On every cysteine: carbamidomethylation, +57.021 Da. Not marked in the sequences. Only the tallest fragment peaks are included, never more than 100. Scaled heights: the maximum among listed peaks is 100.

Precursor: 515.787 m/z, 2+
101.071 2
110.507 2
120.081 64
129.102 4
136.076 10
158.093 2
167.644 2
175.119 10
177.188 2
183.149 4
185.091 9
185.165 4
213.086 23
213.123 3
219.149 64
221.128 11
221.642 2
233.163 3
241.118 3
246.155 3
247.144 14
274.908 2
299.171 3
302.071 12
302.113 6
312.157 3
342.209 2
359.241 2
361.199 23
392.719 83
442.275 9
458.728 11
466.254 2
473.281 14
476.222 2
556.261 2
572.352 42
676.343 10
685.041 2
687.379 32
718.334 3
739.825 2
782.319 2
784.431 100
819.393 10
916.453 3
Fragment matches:
y1 +R 175.119
y2 +A 246.155
y3 +I 359.241
y4 +N 473.281
y5 +V 572.352
y6 +D 687.379
y7 +P 784.431
y7^2 392.719
y8^2 +F 466.254
b2 +VF 247.144
y1-NH3 158.093
a2 219.149
internal-PD-CO 185.091
internal-PD 213.086
internal-NIA 299.171
internal-PDV 312.157
immonium F 120.081
Putative peptide: VFPDVNIAR, 0.99
Modifications: none
Chemical formula: C47H75N13O13
Monoisotopic mass: 1029.5607 Da
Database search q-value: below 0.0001
From protein: bis(5'-nucleosyl)-tetraphosphatase (symmetrical) (BSQ49_07855, A0A3S6QV75)

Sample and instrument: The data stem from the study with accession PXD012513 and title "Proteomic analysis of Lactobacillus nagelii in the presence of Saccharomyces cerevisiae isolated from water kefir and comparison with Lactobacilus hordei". Conditions of this sample: organism: Liquorilactobacillus hordei; strain: TMW 1.1822; material: whole culture cells; treatment: none (single culture); time: 10 hour; medium: water kefir medium. The sample was digested using trypsin. Mass spectrometer: Q Exactive HF. Fragmentation method: HCD.